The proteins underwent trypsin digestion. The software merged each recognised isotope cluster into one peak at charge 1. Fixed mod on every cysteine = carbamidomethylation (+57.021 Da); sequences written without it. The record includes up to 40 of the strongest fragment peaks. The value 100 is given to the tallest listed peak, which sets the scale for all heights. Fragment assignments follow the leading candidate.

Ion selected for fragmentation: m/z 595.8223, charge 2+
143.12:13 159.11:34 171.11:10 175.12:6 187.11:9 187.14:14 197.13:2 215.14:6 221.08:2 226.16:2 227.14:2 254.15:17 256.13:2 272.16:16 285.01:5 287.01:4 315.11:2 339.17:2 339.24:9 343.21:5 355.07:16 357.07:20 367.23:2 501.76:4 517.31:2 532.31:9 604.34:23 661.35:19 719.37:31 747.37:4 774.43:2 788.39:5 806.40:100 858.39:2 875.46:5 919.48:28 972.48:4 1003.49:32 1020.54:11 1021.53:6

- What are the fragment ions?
  175.12 → y1 +R
517.31 → y4 +QTI
604.34 → y5 +S
719.37 → y6 +N[Deamidated]
806.40 → y7 +S
919.48 → y8 +L
1020.54 → y9 +T
171.11 → b2 +GL
272.16 → b3 +T
788.39 → y7-H2O
501.76 → y9-H2O++
254.15 → b3-H2O
367.23 → b4-H2O
143.12 → a2
187.14 → internal-LT-CO
197.13 → internal-LT-H2O
215.14 → internal-LT

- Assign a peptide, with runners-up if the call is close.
  GLTLSN[Deamidated]SQTIR - almost certain